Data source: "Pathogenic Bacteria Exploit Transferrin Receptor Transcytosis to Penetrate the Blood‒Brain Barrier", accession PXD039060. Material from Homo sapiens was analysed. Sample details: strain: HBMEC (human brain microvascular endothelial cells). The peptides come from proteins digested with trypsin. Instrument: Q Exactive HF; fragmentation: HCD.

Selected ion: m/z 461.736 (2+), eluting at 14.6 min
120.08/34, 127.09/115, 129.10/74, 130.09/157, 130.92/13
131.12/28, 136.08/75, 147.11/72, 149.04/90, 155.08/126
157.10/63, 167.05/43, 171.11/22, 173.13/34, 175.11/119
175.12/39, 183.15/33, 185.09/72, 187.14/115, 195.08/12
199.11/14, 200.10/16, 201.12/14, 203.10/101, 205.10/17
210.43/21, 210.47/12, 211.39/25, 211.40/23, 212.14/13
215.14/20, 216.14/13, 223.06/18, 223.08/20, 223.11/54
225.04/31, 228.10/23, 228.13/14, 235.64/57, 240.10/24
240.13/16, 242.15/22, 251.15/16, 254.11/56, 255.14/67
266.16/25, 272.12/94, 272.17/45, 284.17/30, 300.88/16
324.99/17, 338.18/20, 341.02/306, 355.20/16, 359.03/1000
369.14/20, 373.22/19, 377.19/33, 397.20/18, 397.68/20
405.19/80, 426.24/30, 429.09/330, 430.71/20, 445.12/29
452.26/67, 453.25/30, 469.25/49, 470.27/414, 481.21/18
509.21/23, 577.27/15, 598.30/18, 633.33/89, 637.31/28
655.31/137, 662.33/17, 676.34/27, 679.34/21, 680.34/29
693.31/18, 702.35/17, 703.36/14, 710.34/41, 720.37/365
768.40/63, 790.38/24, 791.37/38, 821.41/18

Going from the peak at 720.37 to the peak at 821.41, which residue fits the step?
The distance between the peaks is 101.04, which fits the residue mass of threonine (T), 101.05.

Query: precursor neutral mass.
921.457 Da, the result of (m/z minus 1.00728) times 2.

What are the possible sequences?
TTSYPTPR - 0.99

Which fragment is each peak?
  470.27 y4
  720.37 y6
  175.11 a2
  203.10 b2
  272.12 b3-H2O
  633.33 y5
  136.08 immonium Y
  185.09 b2-H2O
  452.26 y4-H2O
  255.14 y2-NH3
  235.64 y4(2+)
  272.17 y2
  175.12 y1
  453.25 y4-NH3
  373.22 y3
  821.41 y7
  702.35 y6-H2O
  355.20 y3-H2O

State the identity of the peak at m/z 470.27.
What appears at m/z 470.27 is y4, namely the last 4 residues (PTPR), charge 1+.

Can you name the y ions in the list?
y1, y2, y3, y4, y5, y6 and y7.